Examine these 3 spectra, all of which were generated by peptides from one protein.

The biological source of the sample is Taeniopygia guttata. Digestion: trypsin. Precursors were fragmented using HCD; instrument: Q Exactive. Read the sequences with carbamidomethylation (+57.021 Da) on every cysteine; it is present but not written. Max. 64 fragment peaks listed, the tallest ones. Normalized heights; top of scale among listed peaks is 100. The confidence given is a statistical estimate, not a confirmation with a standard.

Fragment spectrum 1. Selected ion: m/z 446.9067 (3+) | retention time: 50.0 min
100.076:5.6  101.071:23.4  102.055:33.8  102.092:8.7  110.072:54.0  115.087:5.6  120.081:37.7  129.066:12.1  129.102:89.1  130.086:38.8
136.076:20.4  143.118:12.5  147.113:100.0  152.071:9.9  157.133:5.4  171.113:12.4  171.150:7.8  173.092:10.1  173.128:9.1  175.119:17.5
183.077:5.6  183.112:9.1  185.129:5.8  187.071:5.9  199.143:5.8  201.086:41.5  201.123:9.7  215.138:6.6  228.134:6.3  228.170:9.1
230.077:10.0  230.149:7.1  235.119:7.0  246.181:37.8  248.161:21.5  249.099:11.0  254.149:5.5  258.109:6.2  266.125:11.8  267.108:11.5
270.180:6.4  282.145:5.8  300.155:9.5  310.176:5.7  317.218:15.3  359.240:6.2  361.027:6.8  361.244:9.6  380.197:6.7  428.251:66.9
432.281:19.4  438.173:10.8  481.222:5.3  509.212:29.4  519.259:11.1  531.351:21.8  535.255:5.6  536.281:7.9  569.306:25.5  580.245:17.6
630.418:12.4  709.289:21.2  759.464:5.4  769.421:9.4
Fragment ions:
- 101.071: Q immonium
- 102.055: E immonium
- 110.072: H immonium
- 129.102: y_1-H2O
- 130.086: y_1-NH3
- 147.113: y_1
- 230.149: y_2-H2O
- 248.161: y_2
- 249.099: b_2-NH3
- 258.109: int DAA
- 266.125: b_2
- 270.180: int VVA
- 282.145: int AEV-H2O
- 300.155: int AEV
- 361.244: y_3
- 432.281: y_4
- 438.173: b_4
- 481.222: b_10-NH3++
- 509.212: b_5
- 531.351: y_5
- 580.245: b_6
- 630.418: y_6
- 709.289: b_7
- 759.464: y_7
ID: HQGDAAEVVALTK
Confidence: firm
Also possible: none

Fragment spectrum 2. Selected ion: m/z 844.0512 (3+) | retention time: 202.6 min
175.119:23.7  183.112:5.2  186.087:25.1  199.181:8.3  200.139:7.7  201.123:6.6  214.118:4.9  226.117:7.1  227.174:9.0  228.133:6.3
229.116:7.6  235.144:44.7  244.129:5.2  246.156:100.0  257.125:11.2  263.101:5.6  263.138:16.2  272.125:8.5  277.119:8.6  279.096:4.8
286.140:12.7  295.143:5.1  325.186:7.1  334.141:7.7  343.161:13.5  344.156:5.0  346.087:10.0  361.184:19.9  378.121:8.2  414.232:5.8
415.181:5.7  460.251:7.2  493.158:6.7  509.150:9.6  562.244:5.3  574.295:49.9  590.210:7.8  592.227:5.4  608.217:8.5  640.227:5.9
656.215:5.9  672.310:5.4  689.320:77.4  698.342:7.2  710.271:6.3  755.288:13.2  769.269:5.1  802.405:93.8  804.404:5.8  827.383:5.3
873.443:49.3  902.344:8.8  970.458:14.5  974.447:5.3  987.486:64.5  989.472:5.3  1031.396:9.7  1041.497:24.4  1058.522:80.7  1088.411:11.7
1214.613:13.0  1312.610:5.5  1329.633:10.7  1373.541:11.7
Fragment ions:
- 175.119: y_1
- 186.087: int AN
- 201.123: int LD-CO
- 214.118: int NV
- 228.133: int GVA
- 229.116: int LD
- 235.144: a_2
- 246.156: y_2
- 257.125: int ANA
- 263.101: int DF
- 263.138: b_2
- 272.125: int DGV
- 277.119: int FE
- 279.096: int YD
- 286.140: int GLD
- 295.143: int FF
- 334.141: int FEG
- 343.161: int LDN
- 344.156: y_3-NH3
- 346.087: int DDD
- 361.184: y_3
- 415.181: int EGLD
- 460.251: y_4
- 493.158: int DDDF
- 509.150: int YDDD
- 574.295: y_5
- 590.210: b_5-H2O
- 608.217: b_5
- 689.320: y_6
- 755.288: b_6
- 802.405: y_7
- 873.443: y_8
- 970.458: y_9-NH3
- 987.486: y_9
- 1031.396: b_8
- 1041.497: y_10-NH3
- 1058.522: y_10
- 1088.411: b_9
- 1214.613: y_12
- 1312.610: y_13-NH3
- 1329.633: y_13
- 1373.541: b_12
ID: VYDDDFFEGLDGVANALDNVDAR
Confidence: firm
Also possible: none

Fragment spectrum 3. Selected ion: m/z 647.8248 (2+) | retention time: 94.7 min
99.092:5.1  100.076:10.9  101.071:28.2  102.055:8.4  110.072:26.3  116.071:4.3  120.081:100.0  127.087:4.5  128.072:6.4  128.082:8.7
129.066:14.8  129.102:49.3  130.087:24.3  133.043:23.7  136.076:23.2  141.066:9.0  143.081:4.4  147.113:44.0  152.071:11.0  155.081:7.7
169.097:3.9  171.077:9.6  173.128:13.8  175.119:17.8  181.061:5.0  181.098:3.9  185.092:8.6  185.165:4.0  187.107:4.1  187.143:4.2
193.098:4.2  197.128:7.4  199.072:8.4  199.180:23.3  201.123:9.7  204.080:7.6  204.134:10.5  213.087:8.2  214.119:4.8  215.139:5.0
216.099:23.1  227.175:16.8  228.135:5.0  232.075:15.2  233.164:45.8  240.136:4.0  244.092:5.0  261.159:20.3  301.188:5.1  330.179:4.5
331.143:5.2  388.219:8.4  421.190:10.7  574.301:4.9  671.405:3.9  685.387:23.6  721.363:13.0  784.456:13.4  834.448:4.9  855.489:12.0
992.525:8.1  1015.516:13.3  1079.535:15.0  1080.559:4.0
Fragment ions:
- 120.081: F immonium
- 129.102: y_1-H2O
- 130.087: y_1-NH3
- 147.113: y_1
- 199.072: b_2-NH3
- 216.099: b_2
- 301.188: y_3
- 331.143: int WSG
- 388.219: y_4
- 421.190: int FWS
- 574.301: y_5
- 721.363: b_7
- 834.448: y_7
- 992.525: y_9
ID: TNSGTLFWSGPK
Confidence: firm
Also possible: none

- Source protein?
  E1 ubiquitin-activating enzyme (UBA1, A0A674H8E1).

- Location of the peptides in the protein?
  HQGDAAEVVALTK (257-269), VYDDDFFEGLDGVANALDNVDAR (460-482), TNSGTLFWSGPK (636-647).

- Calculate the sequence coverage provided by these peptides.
  5% of the protein: 48 of 959 residues.